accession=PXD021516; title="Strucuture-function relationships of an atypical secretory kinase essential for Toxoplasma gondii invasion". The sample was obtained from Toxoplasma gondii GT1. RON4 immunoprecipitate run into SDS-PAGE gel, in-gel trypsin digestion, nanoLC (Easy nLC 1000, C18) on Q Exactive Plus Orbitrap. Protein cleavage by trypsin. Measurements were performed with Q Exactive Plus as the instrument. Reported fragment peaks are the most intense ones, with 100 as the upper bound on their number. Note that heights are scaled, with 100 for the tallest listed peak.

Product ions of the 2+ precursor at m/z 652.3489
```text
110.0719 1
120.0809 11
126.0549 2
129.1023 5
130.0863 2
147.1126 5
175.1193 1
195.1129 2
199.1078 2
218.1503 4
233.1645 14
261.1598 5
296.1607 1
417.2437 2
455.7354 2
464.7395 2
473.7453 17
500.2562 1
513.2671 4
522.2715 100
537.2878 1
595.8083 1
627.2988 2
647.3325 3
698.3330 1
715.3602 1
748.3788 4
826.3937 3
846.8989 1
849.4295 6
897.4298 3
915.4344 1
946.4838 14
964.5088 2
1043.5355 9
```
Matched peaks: y1 = 147.11 | y2 = 218.15 | y4 = 417.24 | y6 = 647.33 | y7 = 748.38 | y8 = 849.43 | y9 = 946.48 | y9++ = 473.75 | y10 = 1043.54 | y10++ = 522.27 | b2 = 261.16 | y1-H2O = 129.10 | y1-NH3 = 130.09 | y9-H2O++ = 464.74 | y10-H2O++ = 513.27 | a2 = 233.16 | int. PP = 195.11 | int. PT = 199.11 | int. PPT = 296.16 | int. PPTTTE = 627.30 | imm. F = 120.08
Peptide matches: {"FLPPTTTEAQAK": "99%"}
Mods: none
Chemical formula: C59H94N14O19
Calculated mass: 1302.6820 Da
Mass error: +1.0 ppm
Explained intensity: 91%
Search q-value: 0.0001
Source protein: H(+)-transporting two-sector ATPase (TGGT1_256970, S7WF08)
Taxon: Toxoplasma gondii
Precursor neutral mass: 1302.683 Da
Order not shown by the fragments: F1-L2, T7-E8, A9-Q10